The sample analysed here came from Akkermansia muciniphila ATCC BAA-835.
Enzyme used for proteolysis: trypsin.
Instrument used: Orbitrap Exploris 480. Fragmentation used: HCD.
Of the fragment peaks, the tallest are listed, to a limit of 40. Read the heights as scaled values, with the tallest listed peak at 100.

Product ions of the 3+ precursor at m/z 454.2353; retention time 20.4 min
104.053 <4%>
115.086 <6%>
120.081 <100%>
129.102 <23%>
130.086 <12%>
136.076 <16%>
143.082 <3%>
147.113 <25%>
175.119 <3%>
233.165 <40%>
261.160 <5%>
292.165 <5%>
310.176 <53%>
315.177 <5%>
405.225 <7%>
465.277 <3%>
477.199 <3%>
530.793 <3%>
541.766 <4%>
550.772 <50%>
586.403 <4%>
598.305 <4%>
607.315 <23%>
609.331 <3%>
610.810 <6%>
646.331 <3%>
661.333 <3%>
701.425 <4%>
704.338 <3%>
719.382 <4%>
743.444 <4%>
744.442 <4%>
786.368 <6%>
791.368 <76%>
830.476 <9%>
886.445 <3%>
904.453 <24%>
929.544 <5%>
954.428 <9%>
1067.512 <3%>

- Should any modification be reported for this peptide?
  Modifications to report: none.

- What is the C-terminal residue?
  Lysine, i.e. K.

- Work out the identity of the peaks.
  immonium F 120.081, y1-H2O 129.102, y1-NH3 130.086, immonium Y 136.076, y1 147.113, a2 233.165, b2 261.160, y2-H2O 292.165, y2 310.176, int SAR 315.177, int PYTD 477.199, y9-H2O++ 541.766, y9++ 550.772, y10-H2O++ 598.305, y10++ 607.315, y6 786.368

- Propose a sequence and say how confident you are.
  FLSARPYTDYK
Match confidence: firm, 99%
Competing matches: none
Apparently also in the isolation window: AAGCMVEDGKILR (3+, m/z 454.90): b2 143.082, y1 175.119, y5 586.403, y6 701.425, y7 830.476, y8 929.544